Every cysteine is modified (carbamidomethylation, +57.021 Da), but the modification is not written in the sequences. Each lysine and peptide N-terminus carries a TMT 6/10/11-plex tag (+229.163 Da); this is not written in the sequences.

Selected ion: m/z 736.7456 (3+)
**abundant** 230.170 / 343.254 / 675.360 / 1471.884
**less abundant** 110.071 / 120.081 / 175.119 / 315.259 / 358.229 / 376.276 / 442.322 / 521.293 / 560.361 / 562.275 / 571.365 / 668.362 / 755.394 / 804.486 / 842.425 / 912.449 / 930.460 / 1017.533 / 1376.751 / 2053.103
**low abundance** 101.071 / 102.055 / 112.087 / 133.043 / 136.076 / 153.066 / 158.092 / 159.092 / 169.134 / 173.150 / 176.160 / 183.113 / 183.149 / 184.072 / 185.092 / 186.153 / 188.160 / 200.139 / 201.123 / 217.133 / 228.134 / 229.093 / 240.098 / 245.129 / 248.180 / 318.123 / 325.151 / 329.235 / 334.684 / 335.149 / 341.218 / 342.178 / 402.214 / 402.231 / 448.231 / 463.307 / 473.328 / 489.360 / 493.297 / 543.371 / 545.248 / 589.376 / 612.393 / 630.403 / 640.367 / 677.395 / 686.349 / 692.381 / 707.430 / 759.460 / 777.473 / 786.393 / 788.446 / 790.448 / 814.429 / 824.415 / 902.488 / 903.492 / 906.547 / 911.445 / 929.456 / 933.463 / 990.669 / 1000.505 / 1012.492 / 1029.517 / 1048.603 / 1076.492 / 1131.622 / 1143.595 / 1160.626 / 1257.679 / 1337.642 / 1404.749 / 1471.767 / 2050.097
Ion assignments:
376.276	y1
463.307	y2
560.361	y3
707.430	y4
804.486	y5
1048.603	y7
402.214	b5 2+
1160.626	b8
1257.679	b9
1404.749	b10
786.393	b5-NH3
933.463	b6-NH3
1143.595	b8-NH3
1376.751	a10
102.055	immonium E
112.087	immonium R-NH3
120.081	immonium F
230.170	cleaved tag
Assignment: SESNRFPLPFPFPSK
Chance of being right: 90%
Mods: only the fixed ones | Formula: C99[13C]8H160N22[15N]2O26 | Calculated monoisotopic mass: 2207.2145 Da | Cleavages seen: 8 of 14 | Source protein: Integrator complex subunit 14 (INTS14, Q96SY0) | Residues: 137-151 | Taxon: Homo sapiens | Observed mass: 2207.215 Da | Stretches of unproven order: S1-R5, F6-L8

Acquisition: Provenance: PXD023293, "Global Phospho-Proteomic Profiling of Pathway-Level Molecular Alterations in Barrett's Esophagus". Sample organism: Homo sapiens. Sample conditions: material: esophageal biopsy; multiplexed: Barrett's esophagus, paired adjacent normal and non-Barrett's control biopsies. The enzyme used for digestion was trypsin. Mass spectrometer: Q Exactive HF-X. Where isotope peaks gave a fragment's charge, it was converted to its singly charged m/z.